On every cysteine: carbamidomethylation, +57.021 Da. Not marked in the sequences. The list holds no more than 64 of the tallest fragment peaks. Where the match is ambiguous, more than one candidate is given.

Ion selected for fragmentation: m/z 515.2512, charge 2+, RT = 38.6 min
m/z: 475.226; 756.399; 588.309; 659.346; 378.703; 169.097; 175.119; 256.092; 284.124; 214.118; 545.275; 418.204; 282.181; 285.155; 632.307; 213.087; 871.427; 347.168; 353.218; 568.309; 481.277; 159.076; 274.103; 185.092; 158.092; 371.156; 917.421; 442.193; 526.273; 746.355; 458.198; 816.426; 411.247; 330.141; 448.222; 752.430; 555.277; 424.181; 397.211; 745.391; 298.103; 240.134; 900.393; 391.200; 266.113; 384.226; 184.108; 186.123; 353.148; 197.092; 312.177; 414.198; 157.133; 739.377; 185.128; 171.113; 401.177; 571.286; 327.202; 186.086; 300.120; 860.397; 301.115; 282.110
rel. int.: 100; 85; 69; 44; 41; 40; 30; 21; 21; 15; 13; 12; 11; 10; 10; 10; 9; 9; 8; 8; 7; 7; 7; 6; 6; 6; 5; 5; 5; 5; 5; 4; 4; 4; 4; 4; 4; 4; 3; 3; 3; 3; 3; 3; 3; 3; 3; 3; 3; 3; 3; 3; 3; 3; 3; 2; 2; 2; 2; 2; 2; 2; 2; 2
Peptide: ASDPALGAGDR
Probability: 0.99
Other possibilities: nothing close
Mods: none; Monoisotopic mass: 1028.4887 Da; Cleavages seen: 8 of 10; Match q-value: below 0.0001; Protein match: Ribonuclease R (rnr, Q5LN82); Residues: 105-115; Species: Ruegeria pomeroyi; Residues the ladder does not order: A1-S2, G9-D10
Peak labels: y5 at 475.226; y8 at 756.399; y6 at 588.309; y7 at 659.346; y8²⁺ at 378.703; int PA at 169.097; y1 at 175.119; b3-H2O at 256.092; int DPA at 284.124; y4 at 418.204; int PAL at 282.181; int DP at 213.087; y9 at 871.427; y3 at 347.168; b2 at 159.076; b3 at 274.103; int DP-CO at 185.092; y1-NH3 at 158.092; b4 at 371.156; b5 at 442.193; y5-NH3 at 458.198; y3-NH3 at 330.141; b6 at 555.277; b5-H2O at 424.181; b4-H2O at 353.148; a5 at 414.198; int AL-CO at 157.133; y8-NH3 at 739.377; int AL at 185.128; int LG at 171.113; y4-NH3 at 401.177; y6-NH3 at 571.286; int GAG at 186.086; int SDP at 300.120; int GAGD at 301.115; int SDP-H2O at 282.110

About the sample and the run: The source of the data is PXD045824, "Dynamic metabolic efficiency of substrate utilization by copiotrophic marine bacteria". The study covers Alteromonas macleodii and Ruegeria pomeroyi DSS-3. Sample conditions: strain: DSS-3; material: cells; medium: acetate. The peptides come from proteins digested with trypsin. Instrument for these spectra: Orbitrap Fusion.